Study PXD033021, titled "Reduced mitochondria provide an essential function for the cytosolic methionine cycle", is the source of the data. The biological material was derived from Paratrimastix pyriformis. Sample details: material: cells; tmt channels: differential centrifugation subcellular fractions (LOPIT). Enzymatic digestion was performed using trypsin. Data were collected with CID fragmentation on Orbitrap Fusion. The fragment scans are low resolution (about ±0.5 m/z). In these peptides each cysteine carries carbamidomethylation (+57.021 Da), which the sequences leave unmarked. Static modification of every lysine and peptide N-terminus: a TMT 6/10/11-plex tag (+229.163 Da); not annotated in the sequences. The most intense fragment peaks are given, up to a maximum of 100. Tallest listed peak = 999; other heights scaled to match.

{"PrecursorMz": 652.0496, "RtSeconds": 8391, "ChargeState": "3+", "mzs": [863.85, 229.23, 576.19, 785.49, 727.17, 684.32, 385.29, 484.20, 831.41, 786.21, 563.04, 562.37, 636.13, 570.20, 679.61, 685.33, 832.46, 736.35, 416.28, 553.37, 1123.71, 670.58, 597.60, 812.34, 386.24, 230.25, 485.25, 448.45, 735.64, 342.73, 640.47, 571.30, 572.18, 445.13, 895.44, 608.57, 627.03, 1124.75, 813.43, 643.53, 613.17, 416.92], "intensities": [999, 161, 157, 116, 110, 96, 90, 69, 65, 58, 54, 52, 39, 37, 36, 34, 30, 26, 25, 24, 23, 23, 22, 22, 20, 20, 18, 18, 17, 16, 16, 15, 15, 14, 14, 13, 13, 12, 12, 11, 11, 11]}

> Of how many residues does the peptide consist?
Number of residues: 16.

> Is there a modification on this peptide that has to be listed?
No modification to report.

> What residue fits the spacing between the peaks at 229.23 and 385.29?
A difference of 156.06 is observed; it matches arginine (R), residue mass 156.10.

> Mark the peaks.
ion	m/z
y2 +PL	229.23
y3 +R	385.29
y4 +V	484.20
y5 +L	597.60
y10	1123.71
y10++	562.37
b6	831.41
b11++	679.61
b13++ +LV	785.49
b14++ +R	863.85
y10-H2O++	553.37
b12-H2O++	727.17
y6 or b5	684.32
y3 iso1	386.24
y4 iso1	485.25
b6 iso1	832.46
y10 iso1	1124.75

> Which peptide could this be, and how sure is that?
TNPAAFPTLQSLVRPL
Confidence: 99%

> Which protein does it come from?
Glycolipid transfer protein (PAPYR_5931, A0ABQ8UIY4), residues 80 to 95.